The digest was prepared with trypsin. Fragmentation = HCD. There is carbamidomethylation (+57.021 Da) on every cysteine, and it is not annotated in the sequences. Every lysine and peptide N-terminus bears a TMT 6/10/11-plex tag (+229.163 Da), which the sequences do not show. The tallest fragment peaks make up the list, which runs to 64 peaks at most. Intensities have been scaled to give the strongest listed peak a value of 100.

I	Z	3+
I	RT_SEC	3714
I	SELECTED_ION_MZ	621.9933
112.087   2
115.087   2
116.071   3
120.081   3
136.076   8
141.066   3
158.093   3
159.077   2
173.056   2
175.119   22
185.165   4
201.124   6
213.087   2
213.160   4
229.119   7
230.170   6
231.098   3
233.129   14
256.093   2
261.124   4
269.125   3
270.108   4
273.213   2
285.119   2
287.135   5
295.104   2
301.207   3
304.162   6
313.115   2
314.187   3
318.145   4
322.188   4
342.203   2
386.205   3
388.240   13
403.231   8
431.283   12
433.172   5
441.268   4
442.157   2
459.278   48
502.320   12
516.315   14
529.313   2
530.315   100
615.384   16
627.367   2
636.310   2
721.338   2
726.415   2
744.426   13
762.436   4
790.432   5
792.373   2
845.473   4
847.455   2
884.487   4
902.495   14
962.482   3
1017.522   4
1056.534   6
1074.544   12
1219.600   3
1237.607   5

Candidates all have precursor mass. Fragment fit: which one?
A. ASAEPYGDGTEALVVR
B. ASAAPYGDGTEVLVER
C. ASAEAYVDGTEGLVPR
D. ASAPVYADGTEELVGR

Answer: B, ASAAPYGDGTEVLVER. Ion types: b and y; matched: 4 for A, 19 for B, 4 for C and 4 for D.

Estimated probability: 99%
Annotation: immonium R-NH3 112.087; immonium Y 136.076; int(SA-H2O) 141.066; y(1)-NH3+ 158.093; int(SA) 159.077; int(GD) 173.056; y(1)+ 175.119; int(VL-CO) 185.165; int(EV-CO) 201.124; int(TE-H2O) 213.087; int(VL) 213.160; int(EV) 229.119; intact tag 230.170; int(TE) 231.098; int(PY-CO) 233.129; int(PY) 261.124; a(1)+ 273.213; y(2)-NH3+ 287.135; b(1)+ 301.207; y(2)+ 304.162; int(PYG) 318.145; int(EVL) 342.203; y(3)-NH3+ 386.205; b(2)+ 388.240; y(3)+ 403.231; a(3)+ 431.283; int(PYGD) 433.172; b(3)-H2O+ 441.268; b(3)+ 459.278; a(4)+ 502.320; y(4)+ 516.315; b(4)+ 530.315; y(5)+ 615.384; b(5)+ 627.367; y(6)-H2O+ 726.415; y(6)+ 744.426; a(6)+ 762.436; b(6)+ 790.432; y(7)+ 845.473; b(7)+ 847.455; y(8)-H2O+ 884.487; y(8)+ 902.495; b(8)+ 962.482; y(9)+ 1017.522; y(10)-H2O+ 1056.534; y(10)+ 1074.544; y(11)-H2O+ 1219.600; y(11)+ 1237.607